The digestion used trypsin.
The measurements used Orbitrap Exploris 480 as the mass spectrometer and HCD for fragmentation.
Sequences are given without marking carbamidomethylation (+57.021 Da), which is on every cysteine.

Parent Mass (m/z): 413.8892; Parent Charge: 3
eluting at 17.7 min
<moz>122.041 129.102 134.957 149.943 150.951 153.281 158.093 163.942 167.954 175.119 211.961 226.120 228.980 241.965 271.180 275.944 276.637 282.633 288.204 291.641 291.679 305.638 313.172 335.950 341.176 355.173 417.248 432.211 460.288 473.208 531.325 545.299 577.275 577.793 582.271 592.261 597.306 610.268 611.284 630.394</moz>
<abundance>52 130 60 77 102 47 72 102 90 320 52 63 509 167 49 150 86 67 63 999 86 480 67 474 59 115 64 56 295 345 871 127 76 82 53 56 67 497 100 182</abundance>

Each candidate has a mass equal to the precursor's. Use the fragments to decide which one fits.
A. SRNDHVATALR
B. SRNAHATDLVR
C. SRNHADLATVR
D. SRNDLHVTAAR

Choice A, SRNDHVATALR. The number of matched b and y ions is 9 for A, 1 for B, 1 for C and 2 for D.

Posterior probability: 0.99
Marked peaks:
531.325	y5
610.268	b5
305.638	b5++
473.208	b4
175.119	y1
460.288	y4
630.394	y6
355.173	b6++
158.093	y1-NH3
288.204	y2
432.211	b8-H2O++
592.261	b5-H2O
582.271	a5